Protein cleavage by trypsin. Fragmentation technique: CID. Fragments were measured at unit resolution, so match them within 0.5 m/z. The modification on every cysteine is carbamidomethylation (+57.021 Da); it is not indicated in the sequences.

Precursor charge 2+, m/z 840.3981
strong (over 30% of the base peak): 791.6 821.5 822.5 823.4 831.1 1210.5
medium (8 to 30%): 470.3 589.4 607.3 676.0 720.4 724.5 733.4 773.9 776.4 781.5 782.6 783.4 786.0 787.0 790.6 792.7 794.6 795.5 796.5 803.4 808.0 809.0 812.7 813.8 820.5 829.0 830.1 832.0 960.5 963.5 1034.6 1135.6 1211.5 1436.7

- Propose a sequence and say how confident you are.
  DVDTNTANEIHPEPK
Probability correct: 99%

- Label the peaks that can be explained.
  470.3 is y4+, 589.4 is y5-H2O+, 607.3 is y5+, 676.0 is y12++, 720.4 is y6+, 724.5 is y13-H2O++, 733.4 is y13++, 773.9 is y14-H2O++, 803.4 is a8+, 831.1 is prec-H2O++, 960.5 is b9+, 963.5 is y8+, 1034.6 is y9+, 1135.6 is y10+, 1210.5 is b11+, 1211.5 is b11+ 13C, 1436.7 is b13+

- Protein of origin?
  RCC1-like domain-containing protein (CHLRE_12g498450v5, A8JGJ7), residues 419 to 433.

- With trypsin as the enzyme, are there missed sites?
  No.